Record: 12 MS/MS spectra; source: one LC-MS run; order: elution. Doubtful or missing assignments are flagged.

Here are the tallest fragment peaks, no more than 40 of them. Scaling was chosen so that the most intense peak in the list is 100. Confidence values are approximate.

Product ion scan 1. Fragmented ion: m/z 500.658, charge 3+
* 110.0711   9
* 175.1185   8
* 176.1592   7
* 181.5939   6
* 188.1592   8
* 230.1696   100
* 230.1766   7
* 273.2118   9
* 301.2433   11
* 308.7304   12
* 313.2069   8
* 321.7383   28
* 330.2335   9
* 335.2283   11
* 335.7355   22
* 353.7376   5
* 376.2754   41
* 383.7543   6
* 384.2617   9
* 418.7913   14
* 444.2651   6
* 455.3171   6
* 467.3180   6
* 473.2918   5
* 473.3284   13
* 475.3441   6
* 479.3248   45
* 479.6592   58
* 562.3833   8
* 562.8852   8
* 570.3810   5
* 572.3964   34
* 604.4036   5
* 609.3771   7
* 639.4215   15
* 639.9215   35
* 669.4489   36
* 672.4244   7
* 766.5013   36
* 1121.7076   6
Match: [TMT6plex]-M[Oxidation]K[TMT6plex]PPPVK[TMT6plex]
Reliability: firm
Mods: a TMT 6/10/11-plex tag on the N-terminus, oxidation on M1, a TMT 6/10/11-plex tag on K2 and a TMT 6/10/11-plex tag on K7
Formula: C61[13C]12H125N12[15N]3O15S
Assigned peaks: 376.2754 is y1, 475.3441 is y2, 572.3964 is y3, 669.4489 is y4, 335.2283 is y4++, 766.5013 is y5, 383.7543 is y5++, 562.3833 is y6++, 479.3248 is parent-CH4SO+++, 230.1696 is tag ion, 479.6592 is parent-CH4SO+++ iso1, 562.8852 is y6++ iso1

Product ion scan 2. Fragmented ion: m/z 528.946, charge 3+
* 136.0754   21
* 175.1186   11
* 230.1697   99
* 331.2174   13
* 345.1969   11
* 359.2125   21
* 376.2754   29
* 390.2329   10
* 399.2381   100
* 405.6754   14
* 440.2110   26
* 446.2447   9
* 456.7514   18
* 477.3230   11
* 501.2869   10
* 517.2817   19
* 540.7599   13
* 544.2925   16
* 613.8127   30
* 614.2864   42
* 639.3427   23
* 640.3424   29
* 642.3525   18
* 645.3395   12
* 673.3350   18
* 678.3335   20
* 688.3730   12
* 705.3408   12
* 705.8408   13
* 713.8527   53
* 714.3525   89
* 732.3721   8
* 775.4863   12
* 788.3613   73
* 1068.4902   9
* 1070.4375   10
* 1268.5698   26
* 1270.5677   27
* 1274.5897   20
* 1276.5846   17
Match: [TMT6plex]-EGQEDQGLTK[TMT6plex] plus a sodium ion in place of a proton (+21.982 Da), site not determined
Reliability: good
Assigned peaks: 376.2754 is y1, 477.3230 is y2, 775.4863 is y5, 456.7514 is y6++, 613.8127 is y9++, 359.2125 is b1, 544.2925 is b3, 673.3350 is b4, 331.2174 is a1, 645.3395 is a4, 230.1697 is tag ion

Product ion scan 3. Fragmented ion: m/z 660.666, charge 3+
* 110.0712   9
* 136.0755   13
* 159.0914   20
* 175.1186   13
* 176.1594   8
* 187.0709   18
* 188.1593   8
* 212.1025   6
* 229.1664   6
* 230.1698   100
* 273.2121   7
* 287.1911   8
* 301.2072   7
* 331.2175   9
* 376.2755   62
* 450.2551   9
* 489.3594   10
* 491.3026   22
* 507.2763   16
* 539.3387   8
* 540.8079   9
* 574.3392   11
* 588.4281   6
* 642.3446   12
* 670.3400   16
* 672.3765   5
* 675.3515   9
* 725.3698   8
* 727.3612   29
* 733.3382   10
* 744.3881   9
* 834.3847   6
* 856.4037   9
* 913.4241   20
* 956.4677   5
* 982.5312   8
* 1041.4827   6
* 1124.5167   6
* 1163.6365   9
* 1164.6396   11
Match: [TMT6plex]-GYGYGQ[Deamidated]GAGTLSM[Oxidation]DK[TMT6plex]
Reliability: firm
Mods: a TMT 6/10/11-plex tag on the N-terminus, deamidation on Q6, oxidation on M13 and a TMT 6/10/11-plex tag on K15
Formula: C80[13C]8H136N18[15N]2O29S
Assigned peaks: 376.2755 is y1, 491.3026 is y2, 725.3698 is y4, 287.1911 is b1, 450.2551 is b2, 507.2763 is b3, 670.3400 is b4, 727.3612 is b5, 856.4037 is b6, 913.4241 is b7, 1041.4827 is b9, 574.3392 is y3-CH4SO, 1124.5167 is b10-H2O, 642.3446 is a4, 136.0755 is Y immonium, 230.1698 is tag ion

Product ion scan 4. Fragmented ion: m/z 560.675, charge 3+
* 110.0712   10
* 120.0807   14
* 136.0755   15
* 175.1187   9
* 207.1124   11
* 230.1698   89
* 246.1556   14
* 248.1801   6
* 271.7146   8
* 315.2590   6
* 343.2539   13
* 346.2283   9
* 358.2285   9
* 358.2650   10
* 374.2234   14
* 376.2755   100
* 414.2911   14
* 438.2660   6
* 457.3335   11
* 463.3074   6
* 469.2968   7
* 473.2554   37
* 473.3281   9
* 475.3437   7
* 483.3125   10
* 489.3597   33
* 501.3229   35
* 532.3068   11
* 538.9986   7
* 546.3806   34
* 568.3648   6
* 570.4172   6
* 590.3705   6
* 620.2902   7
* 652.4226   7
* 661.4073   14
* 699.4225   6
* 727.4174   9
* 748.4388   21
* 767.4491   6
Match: [TMT6plex]-KVLQSFSDGLK[TMT6plex]
Reliability: tentative
Other contenders: K[TMT6plex]VLQSFSDGLK[TMT6plex], tentative
The doubt is over which residue is modified.
Assigned peaks for the leading candidate: 376.2755 is y1, 489.3597 is y2, 546.3806 is y3, 661.4073 is y4, 748.4388 is y5, 358.2650 is b1, 457.3335 is b2, 570.4172 is b3, 120.0807 is F immonium, 230.1698 is tag ion

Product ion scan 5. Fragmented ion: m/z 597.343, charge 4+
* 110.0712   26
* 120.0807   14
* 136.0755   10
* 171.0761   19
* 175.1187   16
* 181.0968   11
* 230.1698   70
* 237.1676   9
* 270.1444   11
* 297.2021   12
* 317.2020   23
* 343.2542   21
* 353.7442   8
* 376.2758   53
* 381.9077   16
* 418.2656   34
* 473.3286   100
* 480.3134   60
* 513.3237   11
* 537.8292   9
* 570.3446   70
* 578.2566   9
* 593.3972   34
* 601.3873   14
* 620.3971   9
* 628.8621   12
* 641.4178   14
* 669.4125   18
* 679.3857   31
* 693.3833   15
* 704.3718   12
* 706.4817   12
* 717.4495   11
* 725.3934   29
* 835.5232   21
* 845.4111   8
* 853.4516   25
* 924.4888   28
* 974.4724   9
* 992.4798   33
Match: [TMT6plex]-LHIIEVGTPPTGN[Ammonia-loss]QPFPK[TMT6plex]
Reliability: tentative
Other contenders: [TMT6plex]-LHIIEVGTPPTGNQ[Ammonia-loss]PFPK[TMT6plex], speculative
The doubt is over which residue is modified.
Assigned peaks for the leading candidate: 376.2758 is y1, 473.3286 is y2, 237.1676 is y2++, 620.3971 is y3, 717.4495 is y4, 343.2542 is b1, 480.3134 is b2, 593.3972 is b3, 297.2021 is b3++, 706.4817 is b4, 353.7442 is b4++, 835.5232 is b5, 418.2656 is b5++, 537.8292 is b8-H2O++, 578.2566 is int PPTGN[Ammonia-loss]Q, 110.0712 is H immonium, 120.0807 is F immonium, 230.1698 is tag ion

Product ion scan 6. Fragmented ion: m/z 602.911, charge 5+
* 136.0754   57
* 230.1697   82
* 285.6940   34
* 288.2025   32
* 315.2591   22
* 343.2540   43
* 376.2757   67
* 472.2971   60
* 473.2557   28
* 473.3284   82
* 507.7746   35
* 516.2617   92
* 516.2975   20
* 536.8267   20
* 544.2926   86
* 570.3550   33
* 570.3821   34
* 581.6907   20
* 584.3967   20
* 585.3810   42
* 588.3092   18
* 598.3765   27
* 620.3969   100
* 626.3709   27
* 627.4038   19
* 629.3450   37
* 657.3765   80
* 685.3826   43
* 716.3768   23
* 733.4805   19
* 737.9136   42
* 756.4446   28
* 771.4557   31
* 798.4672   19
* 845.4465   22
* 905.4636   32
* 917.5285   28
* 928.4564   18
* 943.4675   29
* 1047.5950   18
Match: [TMT6plex]-ENALVQMADGSQAQLAMSHLN[Deamidated]GHK[TMT6plex] isolated at M+1
Reliability: fair
Assigned peaks: 376.2757 is y1, 570.3550 is y3, 685.3826 is y4, 798.4672 is y5, 473.2557 is b2, 544.2926 is b3, 657.3765 is b4, 756.4446 is b5, 516.2975 is a3, 230.1697 is tag ion

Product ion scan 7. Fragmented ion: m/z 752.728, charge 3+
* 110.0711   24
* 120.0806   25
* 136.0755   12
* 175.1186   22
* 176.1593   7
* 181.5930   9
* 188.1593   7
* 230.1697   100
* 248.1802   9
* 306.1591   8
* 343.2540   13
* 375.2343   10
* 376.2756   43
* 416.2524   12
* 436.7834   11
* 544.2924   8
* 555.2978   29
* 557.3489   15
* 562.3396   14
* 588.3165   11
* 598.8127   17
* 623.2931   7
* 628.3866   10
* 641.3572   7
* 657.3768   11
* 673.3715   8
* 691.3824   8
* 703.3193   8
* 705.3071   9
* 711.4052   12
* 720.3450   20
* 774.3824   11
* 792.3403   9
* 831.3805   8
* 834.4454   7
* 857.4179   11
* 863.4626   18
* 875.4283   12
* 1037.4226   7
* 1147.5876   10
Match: [TMT6plex]-EK[TMT6plex]DYDSLVQPGFFD[Dehydrated]R
Reliability: speculative
Assigned peaks: 175.1186 is y1, 623.2931 is y5, 720.3450 is y6, 1147.5876 is y10, 416.2524 is b3++, 555.2978 is b5++, 598.8127 is b6++, 703.3193 is y6-NH3, 831.3805 is y7-NH3, 120.0806 is F immonium, 136.0755 is Y immonium, 230.1697 is tag ion

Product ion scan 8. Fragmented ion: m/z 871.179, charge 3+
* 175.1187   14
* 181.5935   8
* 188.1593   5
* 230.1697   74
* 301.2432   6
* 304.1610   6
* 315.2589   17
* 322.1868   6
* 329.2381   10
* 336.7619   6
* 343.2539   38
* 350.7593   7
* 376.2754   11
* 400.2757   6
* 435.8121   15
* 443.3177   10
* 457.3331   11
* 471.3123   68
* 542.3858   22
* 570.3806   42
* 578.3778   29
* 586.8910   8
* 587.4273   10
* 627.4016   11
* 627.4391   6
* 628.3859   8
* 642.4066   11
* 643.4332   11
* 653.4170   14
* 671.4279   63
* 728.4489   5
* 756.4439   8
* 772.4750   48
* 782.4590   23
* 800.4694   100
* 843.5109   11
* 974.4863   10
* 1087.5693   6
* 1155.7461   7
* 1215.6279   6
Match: [TMT6plex]-K[TMT6plex]IIGAVDQIQLTQAQLEER
Reliability: firm
Mods: a TMT 6/10/11-plex tag on the N-terminus and a TMT 6/10/11-plex tag on K1
Formula: C109[13C]8H201N29[15N]2O35
Assigned peaks: 175.1187 is y1, 304.1610 is y2, 974.4863 is y8, 1087.5693 is y9, 1215.6279 is y10, 587.4273 is b1, 350.7593 is b2++, 435.8121 is b4++, 1155.7461 is b7, 578.3778 is b7++, 642.4066 is b8++, 230.1697 is tag ion

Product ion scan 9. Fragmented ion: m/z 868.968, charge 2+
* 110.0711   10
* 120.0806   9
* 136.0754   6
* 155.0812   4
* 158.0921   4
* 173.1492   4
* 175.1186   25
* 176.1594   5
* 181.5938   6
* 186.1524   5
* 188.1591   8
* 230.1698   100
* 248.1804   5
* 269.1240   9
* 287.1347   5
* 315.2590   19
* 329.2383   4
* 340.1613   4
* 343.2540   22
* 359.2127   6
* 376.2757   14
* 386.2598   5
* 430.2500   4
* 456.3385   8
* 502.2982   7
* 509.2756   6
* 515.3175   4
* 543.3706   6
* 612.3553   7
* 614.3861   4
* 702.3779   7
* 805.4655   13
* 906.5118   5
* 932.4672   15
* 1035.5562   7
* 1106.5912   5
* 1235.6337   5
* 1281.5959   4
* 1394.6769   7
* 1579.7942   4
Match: [TMT6plex]-ILSFDTEAEVVER
Reliability: firm
Mods: a TMT 6/10/11-plex tag on the N-terminus
Formula: C74[13C]4H126N17[15N]O26
Protein: 4-trimethylaminobutyraldehyde dehydrogenase (ALDH9A1, Q29228)
Assigned peaks: 175.1186 is y1, 502.2982 is y4, 702.3779 is y6, 932.4672 is y8, 1281.5959 is y11, 1394.6769 is y12, 343.2540 is b1, 456.3385 is b2, 543.3706 is b3, 805.4655 is b5, 906.5118 is b6, 1035.5562 is b7, 1106.5912 is b8, 1235.6337 is b9, 158.0921 is y1-NH3, 287.1347 is y2-NH3, 315.2590 is a1, 120.0806 is F immonium, 230.1698 is tag ion

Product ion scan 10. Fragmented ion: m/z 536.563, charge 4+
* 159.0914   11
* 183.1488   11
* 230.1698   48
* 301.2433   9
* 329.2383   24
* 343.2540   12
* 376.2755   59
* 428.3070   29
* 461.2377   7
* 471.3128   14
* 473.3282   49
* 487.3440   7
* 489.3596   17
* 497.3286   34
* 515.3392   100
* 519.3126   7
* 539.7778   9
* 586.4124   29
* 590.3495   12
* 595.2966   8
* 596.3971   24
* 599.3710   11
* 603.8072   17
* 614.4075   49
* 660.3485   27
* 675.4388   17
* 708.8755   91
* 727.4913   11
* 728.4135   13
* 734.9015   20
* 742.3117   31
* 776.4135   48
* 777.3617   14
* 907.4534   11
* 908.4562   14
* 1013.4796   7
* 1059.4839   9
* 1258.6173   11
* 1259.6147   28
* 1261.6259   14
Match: [TMT6plex]-VVSVLPIQHEDWLK[TMT6plex] with a sodium ion in place of a proton (+21.982 Da) (unlocalised)
Reliability: good
Assigned peaks: 376.2755 is y1, 489.3596 is y2, 675.4388 is y3, 539.7778 is y6++, 603.8072 is y7++, 660.3485 is y8++, 708.8755 is y9++, 329.2383 is b1, 428.3070 is b2, 515.3392 is b3, 614.4075 is b4, 727.4913 is b5, 734.9015 is b11++, 595.2966 is y7-NH3++, 497.3286 is b3-H2O, 596.3971 is b4-H2O, 301.2433 is a1, 487.3440 is a3, 586.4124 is a4, 742.3117 is int PIQHE[Cation:Na]D, 159.0914 is W immonium, 230.1698 is tag ion

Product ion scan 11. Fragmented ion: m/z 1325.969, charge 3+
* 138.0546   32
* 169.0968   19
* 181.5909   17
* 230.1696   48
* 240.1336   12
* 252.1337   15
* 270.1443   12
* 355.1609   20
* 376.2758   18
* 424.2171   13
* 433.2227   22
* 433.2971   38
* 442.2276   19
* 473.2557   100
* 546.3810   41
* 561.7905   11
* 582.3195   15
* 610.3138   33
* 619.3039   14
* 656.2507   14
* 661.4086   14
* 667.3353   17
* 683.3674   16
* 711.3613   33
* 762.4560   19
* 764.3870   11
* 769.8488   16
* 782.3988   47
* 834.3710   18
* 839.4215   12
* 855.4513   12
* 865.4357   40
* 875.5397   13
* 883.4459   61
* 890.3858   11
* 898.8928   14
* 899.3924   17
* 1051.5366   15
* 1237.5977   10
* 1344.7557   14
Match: [TMT6plex]-GADHTATPAADGEDEEMMATEVATPATAELTDLGK[TMT6plex] isolated at M+1
Reliability: firm
Mods: a TMT 6/10/11-plex tag on the N-terminus and a TMT 6/10/11-plex tag on K35
Formula: C160[13C]8H270N40[15N]2O64S2
Assigned peaks: 376.2758 is y1, 433.2971 is y2, 546.3810 is y3, 661.4086 is y4, 762.4560 is y5, 875.5397 is y6, 1344.7557 is y11, 473.2557 is b3, 610.3138 is b4, 711.3613 is b5, 782.3988 is b6, 883.4459 is b7, 442.2276 is b7++, 1051.5366 is b9, 561.7905 is b10++, 1237.5977 is b11, 619.3039 is b11++, 769.8488 is b14++, 834.3710 is b15++, 898.8928 is b16++, 764.3870 is b6-H2O, 865.4357 is b7-H2O, 433.2227 is b7-H2O++, 582.3195 is a4, 683.3674 is a5, 855.4513 is a7, 169.0968 is int PA, 240.1336 is int PAA, 252.1337 is int ATP-H2O, 270.1443 is int ATP, 355.1609 is int PAAD, 230.1696 is tag ion, 899.3924 is b16++ iso1

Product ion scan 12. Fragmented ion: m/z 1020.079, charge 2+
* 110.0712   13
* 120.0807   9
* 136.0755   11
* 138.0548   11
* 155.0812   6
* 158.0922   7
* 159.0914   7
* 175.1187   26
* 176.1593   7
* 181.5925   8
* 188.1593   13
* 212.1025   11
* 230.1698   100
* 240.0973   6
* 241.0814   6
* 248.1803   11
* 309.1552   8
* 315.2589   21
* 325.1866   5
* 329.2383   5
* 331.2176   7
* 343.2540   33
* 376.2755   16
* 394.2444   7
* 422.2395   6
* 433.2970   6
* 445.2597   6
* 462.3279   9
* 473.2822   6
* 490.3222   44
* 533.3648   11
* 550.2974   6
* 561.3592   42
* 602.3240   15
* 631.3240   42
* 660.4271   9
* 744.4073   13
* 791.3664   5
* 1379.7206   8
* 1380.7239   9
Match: [TMT6plex]-LFAVPPNLQLN[Deamidated]EQGLR
Reliability: fair
Other contenders: [TMT6plex]-LFAVPPN[Deamidated]LQLNEQGLR, speculative
The doubt is over which residue is modified.
Assigned peaks for the leading candidate: 175.1187 is y1, 473.2822 is y4, 602.3240 is y5, 1379.7206 is y12, 343.2540 is b1, 490.3222 is b2, 561.3592 is b3, 660.4271 is b4, 158.0922 is y1-NH3, 315.2589 is a1, 462.3279 is a2, 533.3648 is a3, 212.1025 is int PN, 309.1552 is int PPN, 325.1866 is int PNL, 422.2395 is int PPNL, 550.2974 is int PPNLQ, 120.0807 is F immonium, 230.1698 is tag ion, 1380.7239 is y12 iso1

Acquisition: Organism(s): Sus scrofa domesticus. Cleaved with trypsin. The instrument was Orbitrap Fusion Lumos, and the fragmentation method was HCD.